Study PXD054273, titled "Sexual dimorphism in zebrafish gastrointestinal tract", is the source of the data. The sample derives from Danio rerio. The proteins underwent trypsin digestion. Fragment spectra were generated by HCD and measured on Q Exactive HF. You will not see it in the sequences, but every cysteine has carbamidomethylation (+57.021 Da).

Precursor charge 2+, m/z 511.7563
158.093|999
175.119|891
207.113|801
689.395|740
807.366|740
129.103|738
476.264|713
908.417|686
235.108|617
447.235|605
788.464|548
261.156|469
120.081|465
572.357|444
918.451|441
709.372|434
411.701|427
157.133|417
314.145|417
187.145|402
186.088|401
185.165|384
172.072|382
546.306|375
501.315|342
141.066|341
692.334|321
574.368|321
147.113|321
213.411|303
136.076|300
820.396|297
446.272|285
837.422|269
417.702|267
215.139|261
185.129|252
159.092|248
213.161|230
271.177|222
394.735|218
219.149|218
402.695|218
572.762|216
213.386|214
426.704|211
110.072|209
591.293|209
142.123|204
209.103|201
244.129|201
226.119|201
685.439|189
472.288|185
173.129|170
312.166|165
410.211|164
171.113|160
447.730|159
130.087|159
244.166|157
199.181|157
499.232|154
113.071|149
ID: NAQYVWNK, almost certain
Modified residues: none
Elemental formula: C47H67N13O13
Calculated monoisotopic mass: 1021.4981 Da
Cleavages seen: 6 of 7
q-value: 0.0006
Order not fixed by the main ion series: N1-A2
Ions assigned:
  158.093 a2
  129.103 y1-H2O
  447.235 y3
  261.156 y2
  709.372 y5
  314.145 b3
  186.088 b2
  546.306 y4
  692.334 y5-NH3
  147.113 y1
  136.076 imm(Y)
  820.396 y6-NH3
  837.422 y6
  159.092 imm(W)
  244.129 y2-NH3
  130.087 y1-NH3